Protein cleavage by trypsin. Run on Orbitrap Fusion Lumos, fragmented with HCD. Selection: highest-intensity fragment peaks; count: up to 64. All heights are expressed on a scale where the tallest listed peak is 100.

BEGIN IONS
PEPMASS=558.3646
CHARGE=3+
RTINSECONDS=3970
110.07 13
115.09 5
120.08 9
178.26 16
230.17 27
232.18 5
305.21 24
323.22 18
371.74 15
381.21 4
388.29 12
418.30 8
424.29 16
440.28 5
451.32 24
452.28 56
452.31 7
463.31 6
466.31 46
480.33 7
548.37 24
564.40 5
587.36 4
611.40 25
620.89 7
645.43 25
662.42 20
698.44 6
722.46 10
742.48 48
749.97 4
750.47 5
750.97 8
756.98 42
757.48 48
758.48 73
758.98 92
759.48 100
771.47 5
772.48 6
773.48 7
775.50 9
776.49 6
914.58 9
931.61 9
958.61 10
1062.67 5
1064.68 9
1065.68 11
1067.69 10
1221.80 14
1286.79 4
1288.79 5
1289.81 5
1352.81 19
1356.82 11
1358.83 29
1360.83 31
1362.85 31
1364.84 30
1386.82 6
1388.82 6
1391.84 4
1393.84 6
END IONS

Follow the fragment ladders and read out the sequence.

The precursor, m/z 558.3646 with charge state 3+, has neutral mass 1672.072 Da.

Here is the y series, read from the C-terminus and starting from water plus a proton (19.018):
y1 451.32: +432.30 = K(+304.21)
y2 548.37: +97.05 = P
y3 645.43: +97.06 = P
y4 742.48: +97.05 = P
y(n) 1221.80: +479.32 = residues not identified by this step
Last y -> MH+ (whole peptide): 451.28 = F with the terminal +304.21

b series read N-terminus first; origin at a proton (1.007):
b1 452.28: +451.27 = F with the terminal +304.21
b3 662.42: +210.14 = a gap that fits L/I + P (order open)
b4 775.50: +113.08 = L/I
b5 931.61: +156.11 = R

So far the sequence reads [TMTpro]-F[210.14 Da]LRPPPK[TMTpro], with masses in place of the unread parts. Each L may be isoleucine.

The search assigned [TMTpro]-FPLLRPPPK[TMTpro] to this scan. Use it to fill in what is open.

The gap of 210.14 is PL, calculated 210.137.
Calculated mass 1672.069 Da; observed 1672.072 Da.

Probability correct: 99%
Interpreted peaks:
imm. F: 120.08
intact tag: 305.21
y4 2+: 371.74
a1: 424.29
y1: 451.32
b1: 452.28
b5 2+: 466.31
internal-PLLR: 480.33
y2: 548.37
y8 2+: 611.40
y3: 645.43
b3: 662.42
y4: 742.48
b4: 775.50
b5-NH3: 914.58
b5: 931.61
y8: 1221.80